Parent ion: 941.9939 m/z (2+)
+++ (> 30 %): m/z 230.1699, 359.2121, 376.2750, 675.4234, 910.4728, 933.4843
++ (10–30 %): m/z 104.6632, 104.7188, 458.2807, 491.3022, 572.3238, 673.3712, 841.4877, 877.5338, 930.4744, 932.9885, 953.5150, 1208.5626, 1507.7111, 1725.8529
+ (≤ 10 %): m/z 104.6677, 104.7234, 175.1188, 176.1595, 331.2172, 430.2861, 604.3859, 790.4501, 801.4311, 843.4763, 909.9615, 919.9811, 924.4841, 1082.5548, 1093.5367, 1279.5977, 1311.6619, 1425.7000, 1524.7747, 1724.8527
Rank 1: [+229.1629]-EVNTQEYDALDK[+229.1629] (confidence 99%)
Chemical formula: C76[13C]8H133N17[15N]2O29
Theoretical neutral mass: 1881.9726 Da
Matched intensity: 72%
Taxon: Oceanidesulfovibrio marinus
Measured neutral mass: 1881.973 Da
Residues whose order the peaks leave open: none
What each peak is:
376.28  y1
491.30  y2
604.39  y3
675.42  y4
790.45  y5
953.52  y6
1082.55  y7
1311.66  y9
1425.70  y10
1524.77  y11
359.21  b1
458.28  b2
572.32  b3
673.37  b4
801.43  b5
930.47  b6
1093.54  b7
1208.56  b8
1279.60  b9
1507.71  b11
331.22  a1
430.29  a2
932.99  parent-H2O^2
933.48  parent-NH3^2
230.17  tag ion

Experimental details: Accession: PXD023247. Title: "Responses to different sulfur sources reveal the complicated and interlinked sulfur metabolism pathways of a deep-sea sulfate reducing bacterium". Derived from Oceanidesulfovibrio marinus. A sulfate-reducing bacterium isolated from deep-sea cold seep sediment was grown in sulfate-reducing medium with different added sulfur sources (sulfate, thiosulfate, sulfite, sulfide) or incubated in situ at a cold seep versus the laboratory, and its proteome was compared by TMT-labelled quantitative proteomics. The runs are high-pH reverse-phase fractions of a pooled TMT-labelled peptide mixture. enzyme=trypsin. MS2 spectra: HCD, acquired on Q Exactive Plus.